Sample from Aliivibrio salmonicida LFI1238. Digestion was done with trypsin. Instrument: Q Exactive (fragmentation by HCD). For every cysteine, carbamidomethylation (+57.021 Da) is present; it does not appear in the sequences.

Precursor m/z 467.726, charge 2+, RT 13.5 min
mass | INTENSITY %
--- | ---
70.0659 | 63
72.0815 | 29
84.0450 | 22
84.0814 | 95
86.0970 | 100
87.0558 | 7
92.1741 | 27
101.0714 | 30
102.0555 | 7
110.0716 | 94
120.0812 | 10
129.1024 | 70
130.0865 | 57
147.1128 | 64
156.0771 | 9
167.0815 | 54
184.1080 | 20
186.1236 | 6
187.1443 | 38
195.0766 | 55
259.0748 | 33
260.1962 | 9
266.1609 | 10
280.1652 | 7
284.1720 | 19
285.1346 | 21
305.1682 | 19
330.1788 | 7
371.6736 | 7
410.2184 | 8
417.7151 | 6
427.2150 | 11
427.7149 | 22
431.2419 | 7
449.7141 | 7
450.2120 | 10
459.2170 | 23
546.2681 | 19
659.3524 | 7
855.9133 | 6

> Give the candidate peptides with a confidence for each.
QM(+15.99)LDFHK
Confidence in the match: almost certain, 99%

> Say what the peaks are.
{"imm. L/I": 86.0970, "imm. K-NH3": 84.0814, "imm. H": 110.0716, "y1-H2O": 129.1024, "y1": 147.1128, "y1-NH3": 130.0865, "b2-NH3": 259.0748, "a1": 101.0714, "precursor-NH3²⁺": 459.2170, "imm. Q-NH3": 84.0450, "FH internal": 285.1346, "y2": 284.1720, "y4": 546.2681, "imm. F": 120.0812, "y2-H2O": 266.1609, "y5²⁺": 330.1788, "y5": 659.3524, "y3": 431.2419}

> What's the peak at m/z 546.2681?
What appears at m/z 546.2681 is y4, namely the last 4 residues (DFHK), charge 1+.

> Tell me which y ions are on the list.
y1, y2, y3, y4 and y5.

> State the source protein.
Glucose-1-phosphate adenylyltransferase (glgC, B6EQL6), residues 146 to 152.